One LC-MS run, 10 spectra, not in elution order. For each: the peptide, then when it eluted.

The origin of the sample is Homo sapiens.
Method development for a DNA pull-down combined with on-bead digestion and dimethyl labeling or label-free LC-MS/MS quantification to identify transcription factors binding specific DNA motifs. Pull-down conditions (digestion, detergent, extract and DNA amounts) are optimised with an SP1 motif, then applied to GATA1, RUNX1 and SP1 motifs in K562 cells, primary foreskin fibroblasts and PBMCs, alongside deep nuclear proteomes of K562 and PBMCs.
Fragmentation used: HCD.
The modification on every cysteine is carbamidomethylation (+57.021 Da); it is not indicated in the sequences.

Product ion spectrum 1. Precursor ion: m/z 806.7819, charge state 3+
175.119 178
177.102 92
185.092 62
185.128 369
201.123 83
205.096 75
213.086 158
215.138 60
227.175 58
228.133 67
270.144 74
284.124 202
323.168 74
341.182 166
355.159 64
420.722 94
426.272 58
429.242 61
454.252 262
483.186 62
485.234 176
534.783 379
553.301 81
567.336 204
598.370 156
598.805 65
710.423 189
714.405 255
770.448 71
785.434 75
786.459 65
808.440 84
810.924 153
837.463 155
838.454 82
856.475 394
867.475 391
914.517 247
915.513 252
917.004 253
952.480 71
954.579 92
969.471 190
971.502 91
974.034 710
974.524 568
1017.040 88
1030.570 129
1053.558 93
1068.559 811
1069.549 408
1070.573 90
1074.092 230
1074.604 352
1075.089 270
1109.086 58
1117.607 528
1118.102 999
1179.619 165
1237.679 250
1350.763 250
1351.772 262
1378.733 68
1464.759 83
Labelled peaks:
1118.102 → y_21²⁺ isotope
1068.559 → y_10
974.034 → y_18²⁺
974.524 → b_19-NH3²⁺
1117.607 → y_21²⁺
856.475 → y_8
867.475 → y_16²⁺
534.783 → y_10²⁺
185.128 → b_2
454.252 → y_4
1351.772 → b_13 isotope
714.405 → y_6
917.004 → y_17²⁺
1237.679 → b_12
1350.763 → b_13
1074.092 → y_20²⁺
567.336 → y_5
284.124 → internal PGE
175.119 → y_1
341.182 → b_4-H2O
213.086 → internal PD
810.924 → y_15²⁺
1030.570 → y_19²⁺
954.579 → b_9
971.502 → y_9
808.440 → b_16-H2O²⁺
201.123 → internal LS
1464.759 → y_14
785.434 → y_7
228.133 → internal LN
355.159 → internal PDAA
185.092 → internal PD-CO
1109.086 → y_21-NH3²⁺
Best match: ALSSLNVLRPGEIPDAAFIHAAR
Estimated probability: 99%
Retention time: 220.9 min

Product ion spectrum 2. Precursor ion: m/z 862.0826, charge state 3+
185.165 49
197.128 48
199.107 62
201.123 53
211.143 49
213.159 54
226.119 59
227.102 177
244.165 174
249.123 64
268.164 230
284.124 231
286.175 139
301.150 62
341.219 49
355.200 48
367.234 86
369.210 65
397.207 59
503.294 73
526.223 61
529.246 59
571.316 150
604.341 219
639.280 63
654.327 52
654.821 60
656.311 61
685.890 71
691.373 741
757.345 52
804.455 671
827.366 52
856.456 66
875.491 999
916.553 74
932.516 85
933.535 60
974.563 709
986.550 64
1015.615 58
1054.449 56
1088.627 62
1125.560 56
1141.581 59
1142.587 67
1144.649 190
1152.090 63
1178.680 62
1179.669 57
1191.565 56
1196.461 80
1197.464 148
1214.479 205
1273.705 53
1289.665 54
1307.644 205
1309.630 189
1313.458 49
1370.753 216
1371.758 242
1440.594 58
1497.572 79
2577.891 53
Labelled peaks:
875.491 → y_8
691.373 → y_6
974.563 → y_9
804.455 → y_7
1371.758 → y_13 isotope
284.124 → internal PEG
604.341 → y_5
1370.753 → y_13
1214.479 → b_11
1144.649 → y_11
227.102 → internal PE
1197.464 → b_11-NH3
1196.461 → b_11-H2O
1497.572 → b_14
503.294 → y_4
685.890 → y_13²⁺
249.123 → a_2
639.280 → b_6
199.107 → internal PE-CO
397.207 → internal PEGI
1440.594 → b_13
1054.449 → b_10
213.159 → internal IV
201.123 → internal IS
1273.705 → y_12
185.165 → internal IV-CO
341.219 → internal GIVA
Best match: EFASGFASEQCPEGIVAISTNTLR
Estimated probability: 99%
Retention time: 228.7 min

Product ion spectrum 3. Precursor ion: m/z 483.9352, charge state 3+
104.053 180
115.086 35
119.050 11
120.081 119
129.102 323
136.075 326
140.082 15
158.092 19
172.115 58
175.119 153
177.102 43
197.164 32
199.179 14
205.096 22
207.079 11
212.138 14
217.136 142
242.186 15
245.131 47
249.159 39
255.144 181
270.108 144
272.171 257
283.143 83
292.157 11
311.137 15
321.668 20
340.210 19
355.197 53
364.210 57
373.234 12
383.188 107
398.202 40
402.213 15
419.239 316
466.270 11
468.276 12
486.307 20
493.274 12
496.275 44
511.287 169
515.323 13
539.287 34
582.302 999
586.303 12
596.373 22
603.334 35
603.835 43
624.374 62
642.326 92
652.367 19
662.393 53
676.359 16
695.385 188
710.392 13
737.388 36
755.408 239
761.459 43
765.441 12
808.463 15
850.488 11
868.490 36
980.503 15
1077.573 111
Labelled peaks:
582.302 → y_4
136.075 → Imm-Y
419.239 → y_3
272.171 → y_2
755.408 → b_7
695.385 → y_5
255.144 → y_2-NH3
104.053 → Imm-M
175.119 → y_1
270.108 → internal PGD
217.136 → a_2
120.081 → Imm-F
1077.573 → y_9
383.188 → internal PGDL
642.326 → b_6
283.143 → y_4-NH3²⁺
245.131 → b_2
496.275 → internal PGDLL
603.835 → y_10²⁺ isotope
398.202 → internal KPGD
868.490 → b_8
603.334 → y_10²⁺
539.287 → y_9²⁺
321.668 → b_6²⁺
158.092 → y_1-NH3
242.186 → internal LK
311.137 → internal YF
402.213 → y_3-NH3
808.463 → y_6
850.488 → b_8-H2O
Best match: MLKPGDLLYFPR
Estimated probability: 99%
Retention time: 207.9 min

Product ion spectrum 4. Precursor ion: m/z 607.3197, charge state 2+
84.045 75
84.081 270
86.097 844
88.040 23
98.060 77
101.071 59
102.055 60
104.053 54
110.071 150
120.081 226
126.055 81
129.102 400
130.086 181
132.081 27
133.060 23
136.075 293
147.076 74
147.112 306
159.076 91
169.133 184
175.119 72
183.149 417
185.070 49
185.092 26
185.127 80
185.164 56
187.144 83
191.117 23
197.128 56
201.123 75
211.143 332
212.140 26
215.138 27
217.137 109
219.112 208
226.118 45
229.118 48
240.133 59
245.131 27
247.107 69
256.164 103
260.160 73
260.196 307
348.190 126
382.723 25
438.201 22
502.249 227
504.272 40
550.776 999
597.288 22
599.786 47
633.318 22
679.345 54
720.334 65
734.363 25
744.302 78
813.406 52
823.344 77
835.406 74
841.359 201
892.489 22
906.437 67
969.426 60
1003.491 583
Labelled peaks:
550.776 → y_10²⁺
86.097 → Imm-L/I
1003.491 → y_9
183.149 → a_2
129.102 → y_1-H2O
211.143 → b_2
260.196 → y_2
147.112 → y_1
84.081 → Imm-K-NH3
502.249 → y_9²⁺
130.086 → y_1-NH3
84.045 → Imm-E-H2O
201.123 → internal DL-CO
906.437 → y_8
720.334 → y_6
102.055 → Imm-E
229.118 → internal DL
185.092 → internal PS
88.040 → Imm-D
597.288 → internal PPSVSE
Best match: IPPSVSEEDLK
Estimated probability: 99%
Retention time: 74.5 min

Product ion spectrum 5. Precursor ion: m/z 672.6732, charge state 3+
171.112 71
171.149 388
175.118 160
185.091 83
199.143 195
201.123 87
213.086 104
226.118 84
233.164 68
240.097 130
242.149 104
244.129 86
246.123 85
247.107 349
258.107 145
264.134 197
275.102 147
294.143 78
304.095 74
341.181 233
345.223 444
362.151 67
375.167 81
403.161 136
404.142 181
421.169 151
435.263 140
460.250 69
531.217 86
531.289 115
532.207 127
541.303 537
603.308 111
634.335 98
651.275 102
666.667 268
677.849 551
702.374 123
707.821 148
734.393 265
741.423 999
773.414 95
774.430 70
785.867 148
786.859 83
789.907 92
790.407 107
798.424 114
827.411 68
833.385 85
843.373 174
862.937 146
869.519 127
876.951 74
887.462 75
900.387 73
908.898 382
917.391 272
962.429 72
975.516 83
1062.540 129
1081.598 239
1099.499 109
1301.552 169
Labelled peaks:
741.423 → y_7
677.849 → y_13²⁺
541.303 → y_10²⁺
345.223 → y_3
917.391 → b_8-H2O
666.667 → prec-H2O³⁺
734.393 → y_14²⁺
1081.598 → y_10
341.181 → internal PDK
264.134 → a_2
404.142 → b_3-NH3
175.118 → y_1
421.169 → b_3
275.102 → b_2-NH3
862.937 → y_16²⁺
258.107 → internal EQ
435.263 → y_8²⁺
403.161 → b_3-H2O
240.097 → internal EQ-H2O
869.519 → y_8
532.207 → b_4-NH3
531.289 → y_5
798.424 → y_15²⁺
790.407 → y_15-NH3²⁺ isotope
213.086 → internal DP
242.149 → internal QI
634.335 → y_12²⁺
789.907 → y_15-NH3²⁺
201.123 → internal IS
244.129 → internal DK
531.217 → b_4-H2O
185.091 → internal DP-CO
171.112 → internal GI
460.250 → y_4
Best match: QYEQISADPDKPLADGIR
Estimated probability: 99%
Retention time: 112.0 min

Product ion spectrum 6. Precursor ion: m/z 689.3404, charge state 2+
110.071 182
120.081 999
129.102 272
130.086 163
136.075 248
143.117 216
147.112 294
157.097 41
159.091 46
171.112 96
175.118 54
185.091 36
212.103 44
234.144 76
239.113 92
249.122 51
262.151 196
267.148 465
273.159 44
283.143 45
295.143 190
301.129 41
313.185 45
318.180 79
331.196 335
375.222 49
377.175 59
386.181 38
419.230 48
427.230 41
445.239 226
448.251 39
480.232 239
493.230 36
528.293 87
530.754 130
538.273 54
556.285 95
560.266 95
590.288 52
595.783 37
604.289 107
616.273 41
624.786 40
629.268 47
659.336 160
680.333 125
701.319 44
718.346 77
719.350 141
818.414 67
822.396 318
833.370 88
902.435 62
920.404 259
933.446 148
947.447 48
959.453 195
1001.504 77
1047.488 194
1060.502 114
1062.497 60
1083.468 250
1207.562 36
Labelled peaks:
120.081 → Imm-F
331.196 → y_3
822.396 → y_7
147.112 → y_1
129.102 → y_1-H2O
136.075 → Imm-Y
480.232 → y_8²⁺
445.239 → y_4
143.117 → a_2
959.453 → y_8
1047.488 → b_9
110.071 → Imm-H
130.086 → y_1-NH3
659.336 → y_6
933.446 → b_8
719.350 → b_6
530.754 → y_9²⁺
680.333 → prec-H2O²⁺
1060.502 → y_9
604.289 → y_10²⁺
171.112 → b_2
560.266 → y_5
556.285 → b_5
239.113 → internal TH
528.293 → a_5
318.180 → b_3
234.144 → y_2
818.414 → b_7
538.273 → b_5-H2O
249.122 → internal FT
419.230 → b_4
313.185 → y_3-H2O
212.103 → internal NP
157.097 → internal PS-CO
301.129 → internal HY
427.230 → y_4-H2O
386.181 → internal FTH
1207.562 → y_10
185.091 → internal PS
Best match: GLFTHYVDNPSK
Estimated probability: 99%
Retention time: 83.8 min

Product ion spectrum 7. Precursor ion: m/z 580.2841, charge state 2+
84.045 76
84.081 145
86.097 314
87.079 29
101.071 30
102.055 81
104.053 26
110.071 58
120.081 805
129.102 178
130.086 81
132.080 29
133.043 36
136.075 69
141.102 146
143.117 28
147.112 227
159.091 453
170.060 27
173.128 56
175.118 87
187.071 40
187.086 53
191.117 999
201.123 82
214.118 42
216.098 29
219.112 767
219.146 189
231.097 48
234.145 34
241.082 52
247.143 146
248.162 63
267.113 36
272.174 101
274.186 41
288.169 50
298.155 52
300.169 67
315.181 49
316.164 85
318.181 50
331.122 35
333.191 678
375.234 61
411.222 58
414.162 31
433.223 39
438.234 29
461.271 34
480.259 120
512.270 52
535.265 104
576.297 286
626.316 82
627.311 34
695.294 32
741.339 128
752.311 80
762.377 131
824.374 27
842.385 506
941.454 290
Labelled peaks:
191.117 → a_2
120.081 → Imm-F
219.112 → b_2
842.385 → y_7
941.454 → y_8
147.112 → y_1
219.146 → internal FV-CO
129.102 → y_1-H2O
247.143 → internal FV
84.081 → Imm-K-NH3
741.339 → y_6
626.316 → y_5
201.123 → internal VT
130.086 → y_1-NH3
136.075 → Imm-Y
300.169 → b_3-H2O
248.162 → y_2
411.222 → y_3
173.128 → internal VT-CO
512.270 → y_4
318.181 → b_3
331.122 → internal TDN
216.098 → internal NT
824.374 → y_7-H2O
Best match: AFVTDNTYTK
Estimated probability: 99%
Retention time: 54.0 min

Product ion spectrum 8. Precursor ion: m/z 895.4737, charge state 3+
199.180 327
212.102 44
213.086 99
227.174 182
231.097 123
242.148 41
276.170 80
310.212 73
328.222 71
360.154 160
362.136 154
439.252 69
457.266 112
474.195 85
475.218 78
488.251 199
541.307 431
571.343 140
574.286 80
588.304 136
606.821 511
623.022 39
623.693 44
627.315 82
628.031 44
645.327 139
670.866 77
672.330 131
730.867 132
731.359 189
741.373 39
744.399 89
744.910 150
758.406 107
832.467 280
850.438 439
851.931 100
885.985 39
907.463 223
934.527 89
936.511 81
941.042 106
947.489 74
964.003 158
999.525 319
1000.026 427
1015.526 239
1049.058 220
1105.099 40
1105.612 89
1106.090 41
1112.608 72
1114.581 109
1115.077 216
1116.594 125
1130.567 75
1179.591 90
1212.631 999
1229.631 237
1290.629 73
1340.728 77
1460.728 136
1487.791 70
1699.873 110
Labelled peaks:
1212.631 → y_11
606.821 → y_11²⁺
850.438 → y_15²⁺
541.307 → y_5
1000.026 → y_18²⁺ isotope
199.180 → a_2
999.525 → y_18²⁺
832.467 → y_7
1229.631 → y_22²⁺
907.463 → y_16²⁺
1049.058 → y_19²⁺
1115.077 → y_20²⁺ isotope
488.251 → internal PDFK
227.174 → b_2
360.154 → internal EMV
964.003 → y_17²⁺
362.136 → internal TEM
588.304 → b_5
672.330 → internal PPADYK
231.097 → internal TE
457.266 → b_4
1699.873 → y_15
1114.581 → y_20²⁺
758.406 → b_7
213.086 → internal PD
1179.591 → b_11-H2O
744.399 → y_13²⁺
474.195 → internal NPDF
276.170 → y_2
475.218 → internal ITEM
670.866 → y_12²⁺
1340.728 → y_12
947.489 → y_8
310.212 → b_3-H2O
328.222 → b_3
1487.791 → y_13
439.252 → b_4-H2O
212.102 → internal NP
Best match: LITEMVALNPDFKPPADYKPPATR
Estimated probability: 99%
Retention time: 202.7 min

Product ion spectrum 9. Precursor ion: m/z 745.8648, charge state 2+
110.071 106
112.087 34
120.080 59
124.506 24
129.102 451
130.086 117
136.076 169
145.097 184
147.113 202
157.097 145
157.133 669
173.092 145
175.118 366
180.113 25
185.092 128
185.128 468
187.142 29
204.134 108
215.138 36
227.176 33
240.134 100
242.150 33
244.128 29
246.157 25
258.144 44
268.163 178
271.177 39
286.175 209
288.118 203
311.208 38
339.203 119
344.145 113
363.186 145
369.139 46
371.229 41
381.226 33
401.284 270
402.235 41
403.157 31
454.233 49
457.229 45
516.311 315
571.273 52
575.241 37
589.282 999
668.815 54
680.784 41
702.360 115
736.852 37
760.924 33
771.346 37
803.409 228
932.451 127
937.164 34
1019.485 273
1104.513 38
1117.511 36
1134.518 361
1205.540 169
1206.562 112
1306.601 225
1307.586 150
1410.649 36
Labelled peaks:
589.282 → y_5
157.133 → a_2
185.128 → b_2
129.102 → y_1-H2O
1134.518 → y_10
1019.485 → y_9
803.409 → y_7
1306.601 → y_12
286.175 → b_3
288.118 → internal TAD
147.113 → y_1
145.097 → internal TA-CO
268.163 → b_3-H2O
1205.540 → y_11
173.092 → internal TA
363.186 → y_3
932.451 → y_8
339.203 → b_4-H2O
130.086 → y_1-NH3
702.360 → y_6
571.273 → y_5-H2O
454.233 → b_5-H2O
258.144 → y_2-H2O
771.346 → b_8-H2O
736.852 → prec-H2O²⁺
215.138 → internal IT
187.142 → internal IT-CO
Best match: AITADSETLPESEK
Estimated probability: 99%
Retention time: 62.7 min

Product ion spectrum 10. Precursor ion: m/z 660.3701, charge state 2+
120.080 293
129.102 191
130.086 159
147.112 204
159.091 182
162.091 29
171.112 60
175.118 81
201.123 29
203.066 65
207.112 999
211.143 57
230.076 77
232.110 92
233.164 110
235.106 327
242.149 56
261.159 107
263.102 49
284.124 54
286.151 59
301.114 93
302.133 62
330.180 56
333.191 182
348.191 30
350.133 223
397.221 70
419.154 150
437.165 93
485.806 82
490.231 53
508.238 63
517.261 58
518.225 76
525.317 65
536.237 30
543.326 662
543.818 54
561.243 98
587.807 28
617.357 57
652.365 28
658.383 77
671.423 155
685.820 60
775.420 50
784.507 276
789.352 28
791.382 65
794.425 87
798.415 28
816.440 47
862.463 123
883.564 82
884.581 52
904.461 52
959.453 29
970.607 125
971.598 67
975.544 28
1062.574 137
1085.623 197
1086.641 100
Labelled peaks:
207.112 → a_2
543.326 → y_4
235.106 → b_2
120.080 → Imm-F
784.507 → y_6
350.133 → b_3
147.112 → y_1
1085.623 → y_9
129.102 → y_1-H2O
333.191 → y_2
159.091 → Imm-W
130.086 → y_1-NH3
671.423 → y_5
419.154 → b_4-H2O
970.607 → y_8
437.165 → b_4
485.806 → y_8²⁺
883.564 → y_7
518.225 → b_5-H2O
397.221 → internal PLW
203.066 → internal DS
525.317 → y_4-H2O
508.238 → a_5
302.133 → internal DSV
211.143 → internal PL
284.124 → internal DSV-H2O
263.102 → internal FD
536.237 → b_5
Best match: SFDSVLKPLWK
Estimated probability: 99%
Retention time: 189.2 min